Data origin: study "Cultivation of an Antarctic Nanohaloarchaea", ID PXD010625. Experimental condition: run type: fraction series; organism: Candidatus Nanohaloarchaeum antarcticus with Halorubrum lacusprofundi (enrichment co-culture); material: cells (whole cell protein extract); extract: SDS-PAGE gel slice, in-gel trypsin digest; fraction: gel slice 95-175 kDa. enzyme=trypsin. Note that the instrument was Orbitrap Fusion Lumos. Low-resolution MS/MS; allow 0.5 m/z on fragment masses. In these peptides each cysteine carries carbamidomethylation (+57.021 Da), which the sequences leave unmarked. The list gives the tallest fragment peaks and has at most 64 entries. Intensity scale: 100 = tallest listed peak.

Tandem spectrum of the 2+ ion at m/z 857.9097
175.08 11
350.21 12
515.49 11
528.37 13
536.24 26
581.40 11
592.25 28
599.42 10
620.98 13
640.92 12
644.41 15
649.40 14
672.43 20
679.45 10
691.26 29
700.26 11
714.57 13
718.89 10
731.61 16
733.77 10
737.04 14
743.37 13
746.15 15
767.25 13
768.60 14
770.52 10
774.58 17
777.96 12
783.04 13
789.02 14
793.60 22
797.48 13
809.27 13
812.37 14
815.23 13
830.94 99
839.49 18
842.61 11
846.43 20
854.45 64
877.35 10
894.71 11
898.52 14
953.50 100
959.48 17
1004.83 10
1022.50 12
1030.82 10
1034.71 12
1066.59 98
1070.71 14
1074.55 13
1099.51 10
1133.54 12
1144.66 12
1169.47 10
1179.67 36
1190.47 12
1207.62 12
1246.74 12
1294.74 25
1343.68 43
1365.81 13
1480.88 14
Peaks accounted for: 175.08 y1; 691.26 y6; 854.45 y7; 953.50 y8; 1066.59 y9; 1179.67 y10; 1294.74 y11; 1365.81 y12; 1480.88 y13; 350.21 b3; 536.24 b5; 649.40 b6
Match: FSDADIIVYIGCGER
Confidence: confident, 99%
Runners-up: n/a
Formula: C75H115N19O25S | Theoretical neutral mass: 1713.8032 Da | Precursor mass error: +0.9 ppm | Neutral mass: 1713.805 Da | Order not shown by the fragments: F1-S2, I10-E14